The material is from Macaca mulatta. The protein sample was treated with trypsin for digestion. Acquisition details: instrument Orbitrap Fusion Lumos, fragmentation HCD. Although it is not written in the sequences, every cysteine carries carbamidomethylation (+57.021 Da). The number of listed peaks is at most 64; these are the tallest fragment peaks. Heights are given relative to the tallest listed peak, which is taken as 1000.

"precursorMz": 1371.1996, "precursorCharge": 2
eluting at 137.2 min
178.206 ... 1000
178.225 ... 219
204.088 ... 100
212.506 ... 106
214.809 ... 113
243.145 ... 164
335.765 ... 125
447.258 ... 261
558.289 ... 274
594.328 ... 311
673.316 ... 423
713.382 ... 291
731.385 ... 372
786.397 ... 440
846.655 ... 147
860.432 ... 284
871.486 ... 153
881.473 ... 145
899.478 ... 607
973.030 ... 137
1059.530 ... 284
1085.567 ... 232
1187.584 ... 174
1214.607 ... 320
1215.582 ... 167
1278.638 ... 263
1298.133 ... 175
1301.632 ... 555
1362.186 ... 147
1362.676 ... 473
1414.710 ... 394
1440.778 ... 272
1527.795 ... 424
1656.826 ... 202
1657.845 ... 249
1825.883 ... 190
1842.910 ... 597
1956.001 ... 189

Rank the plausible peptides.
SVGGKEDLIWELLNQAQEHFGKDK (confident)

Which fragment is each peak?
int. GGK 243.145, y4 447.258, b6 558.289, y5 594.328, b7 673.316, y6-H2O 713.382, y6 731.385, b8 786.397, y7 860.432, a9 871.486, b9-H2O 881.473, b9 899.478, y9 1059.530, b10 1085.567, y10 1187.584, b11 1214.607, b23++ 1298.133, y11 1301.632, prec-H2O++ 1362.186, prec-NH3++ 1362.676, y12 1414.710, b13 1440.778, y13 1527.795, y14 1656.826, y15-NH3 1825.883, y15 1842.910, y16 1956.001